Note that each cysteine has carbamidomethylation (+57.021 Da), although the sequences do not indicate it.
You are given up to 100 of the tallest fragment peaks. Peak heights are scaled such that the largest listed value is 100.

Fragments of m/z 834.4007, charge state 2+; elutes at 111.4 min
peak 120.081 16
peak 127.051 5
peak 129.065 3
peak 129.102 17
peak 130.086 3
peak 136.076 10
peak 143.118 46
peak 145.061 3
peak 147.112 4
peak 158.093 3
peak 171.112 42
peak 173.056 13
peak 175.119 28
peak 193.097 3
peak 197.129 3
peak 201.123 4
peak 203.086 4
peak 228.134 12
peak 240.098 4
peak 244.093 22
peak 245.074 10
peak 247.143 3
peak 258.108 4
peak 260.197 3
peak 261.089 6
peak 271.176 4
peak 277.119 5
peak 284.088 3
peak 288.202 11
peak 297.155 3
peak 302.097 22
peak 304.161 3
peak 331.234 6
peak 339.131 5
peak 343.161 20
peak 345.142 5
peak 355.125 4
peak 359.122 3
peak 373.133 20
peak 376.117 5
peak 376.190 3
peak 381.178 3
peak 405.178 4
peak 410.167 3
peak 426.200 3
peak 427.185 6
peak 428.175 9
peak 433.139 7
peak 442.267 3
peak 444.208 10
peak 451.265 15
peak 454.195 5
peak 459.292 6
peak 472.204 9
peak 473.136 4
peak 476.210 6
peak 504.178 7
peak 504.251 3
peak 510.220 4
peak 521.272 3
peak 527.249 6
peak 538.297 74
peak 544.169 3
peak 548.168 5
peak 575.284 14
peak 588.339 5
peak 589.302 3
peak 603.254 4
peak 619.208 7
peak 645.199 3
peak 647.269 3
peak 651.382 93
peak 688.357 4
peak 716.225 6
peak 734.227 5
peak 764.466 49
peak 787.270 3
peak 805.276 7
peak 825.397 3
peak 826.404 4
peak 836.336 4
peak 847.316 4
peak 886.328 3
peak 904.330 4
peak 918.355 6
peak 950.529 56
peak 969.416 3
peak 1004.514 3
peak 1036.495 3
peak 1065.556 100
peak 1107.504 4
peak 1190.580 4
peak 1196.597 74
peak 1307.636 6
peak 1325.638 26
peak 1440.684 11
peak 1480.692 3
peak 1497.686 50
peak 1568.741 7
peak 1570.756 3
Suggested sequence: VAGDEMDDAIISYIR [99%]
Molecular formula: C71H114N18O26S; Calculated mass: 1666.7872 Da; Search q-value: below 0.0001; Taxon: Bacillus atrophaeus; Stretches of unproven order: V1-A2, D8-A9
Explained peaks:
* 175.119 = y1
* 288.202 = y2
* 451.265 = y3
* 538.297 = y4
* 651.382 = y5
* 764.466 = y6
* 950.529 = y8
* 1065.556 = y9
* 1196.597 = y10
* 1325.638 = y11
* 1497.686 = y13
* 171.112 = b2
* 228.134 = b3
* 343.161 = b4
* 472.204 = b5
* 904.330 = b9
* 158.093 = y1-NH3
* 271.176 = y2-NH3
* 521.272 = y4-NH3
* 1307.636 = y11-H2O
* 454.195 = b5-H2O
* 886.328 = b9-H2O
* 143.118 = a2
* 444.208 = a5
* 825.397 = prec-H2O^2
* 129.065 = int(AG)
* 145.061 = int(GD-CO)
* 173.056 = int(GD)
* 201.123 = int(IS)
* 244.093 = int(AGD)
* 261.089 = int(EM)
* 284.088 = int(GDE-H2O)
* 302.097 = int(GDE)
* 373.133 = int(AGDE)
* 376.117 = int(DEM)
* 433.139 = int(GDEM)
* 136.076 = immonium Y

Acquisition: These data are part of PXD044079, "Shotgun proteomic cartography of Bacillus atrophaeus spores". Species of origin: Bacillus atrophaeus ATCC 9372. The sample: strain: ATCC 9372; material: spores; extract: SDS-PAGE single band, trypsin digest. Digestion: trypsin. Measured on Q Exactive HF.